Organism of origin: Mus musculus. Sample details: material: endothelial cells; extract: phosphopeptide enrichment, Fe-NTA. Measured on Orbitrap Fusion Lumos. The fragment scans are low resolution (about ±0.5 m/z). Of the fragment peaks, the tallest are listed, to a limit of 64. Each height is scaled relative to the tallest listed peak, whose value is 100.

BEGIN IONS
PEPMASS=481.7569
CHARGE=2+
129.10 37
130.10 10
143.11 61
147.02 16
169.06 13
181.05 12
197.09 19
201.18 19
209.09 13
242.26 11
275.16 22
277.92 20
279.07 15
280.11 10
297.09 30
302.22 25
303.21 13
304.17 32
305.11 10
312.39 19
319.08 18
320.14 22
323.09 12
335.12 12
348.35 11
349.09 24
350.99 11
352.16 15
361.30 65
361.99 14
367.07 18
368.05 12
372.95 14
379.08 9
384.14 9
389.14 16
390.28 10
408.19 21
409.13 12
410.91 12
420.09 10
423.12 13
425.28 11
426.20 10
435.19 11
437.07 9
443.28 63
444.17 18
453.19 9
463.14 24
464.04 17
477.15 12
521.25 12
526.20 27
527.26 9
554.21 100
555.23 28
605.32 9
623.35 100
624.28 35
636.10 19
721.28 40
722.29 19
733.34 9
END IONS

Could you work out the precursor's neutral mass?
It is 961.499 Da, since (m/z − 1.00728) × 2 gives that value.

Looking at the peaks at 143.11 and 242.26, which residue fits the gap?
The gap is 99.15, which matches valine (V), residue mass 99.07.

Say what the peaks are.
y1-H2O = 129.10; b2 = 143.11; y1 = 147.02; b3 = 242.26; y2 = 275.16; y6^2 = 361.30; y4 = 443.28; y4 13C = 444.17; y6-H3PO4 = 623.35; y5 = 624.28; y6 = 721.28; y6 13C = 722.29

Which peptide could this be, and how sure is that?
AAVPT[Phospho]PAKK
ID confidence: 99%

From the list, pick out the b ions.
b2 and b3.

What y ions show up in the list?
y1, y2, y4, y5 and y6.